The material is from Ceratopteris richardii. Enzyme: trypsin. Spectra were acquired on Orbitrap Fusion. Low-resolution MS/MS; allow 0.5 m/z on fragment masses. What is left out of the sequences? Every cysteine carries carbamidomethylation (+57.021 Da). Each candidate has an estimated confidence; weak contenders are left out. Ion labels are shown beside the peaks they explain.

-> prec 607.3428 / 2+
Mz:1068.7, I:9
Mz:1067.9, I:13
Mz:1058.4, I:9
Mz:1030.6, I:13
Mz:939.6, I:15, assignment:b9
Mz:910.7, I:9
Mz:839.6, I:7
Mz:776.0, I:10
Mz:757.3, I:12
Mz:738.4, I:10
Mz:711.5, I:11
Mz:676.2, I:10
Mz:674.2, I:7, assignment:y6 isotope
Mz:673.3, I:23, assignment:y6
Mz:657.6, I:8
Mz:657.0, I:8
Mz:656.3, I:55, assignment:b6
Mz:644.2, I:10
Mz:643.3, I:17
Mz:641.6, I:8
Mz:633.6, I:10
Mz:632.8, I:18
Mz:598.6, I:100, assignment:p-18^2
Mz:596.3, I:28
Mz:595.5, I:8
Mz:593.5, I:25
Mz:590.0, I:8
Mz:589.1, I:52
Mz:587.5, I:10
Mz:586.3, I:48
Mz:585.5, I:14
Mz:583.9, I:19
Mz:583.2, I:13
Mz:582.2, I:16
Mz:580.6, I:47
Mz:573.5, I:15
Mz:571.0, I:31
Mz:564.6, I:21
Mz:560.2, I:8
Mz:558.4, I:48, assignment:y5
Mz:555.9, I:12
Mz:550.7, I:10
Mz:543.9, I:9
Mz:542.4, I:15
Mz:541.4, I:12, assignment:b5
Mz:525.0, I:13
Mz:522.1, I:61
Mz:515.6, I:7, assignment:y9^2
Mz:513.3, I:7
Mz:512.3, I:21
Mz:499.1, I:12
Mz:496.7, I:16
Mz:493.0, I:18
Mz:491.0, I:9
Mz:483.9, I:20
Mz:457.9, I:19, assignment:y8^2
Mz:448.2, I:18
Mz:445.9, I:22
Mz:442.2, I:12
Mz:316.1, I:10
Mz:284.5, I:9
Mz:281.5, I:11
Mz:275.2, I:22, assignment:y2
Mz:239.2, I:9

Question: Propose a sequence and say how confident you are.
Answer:
- IADKLDPADKK (0.99)

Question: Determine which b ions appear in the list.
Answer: b5, b6 and b9.

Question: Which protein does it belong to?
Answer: Heat shock protein 70 (KP509_05G100500, A0A8T2URQ3), residues 562 to 572; it is shared, with other genes numbering 2.

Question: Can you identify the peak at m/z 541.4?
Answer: m/z 541.4 represents b5, namely the first 5 residues (IADKL), charge 1+.

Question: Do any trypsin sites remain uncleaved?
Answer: 2, located after K4 and K10.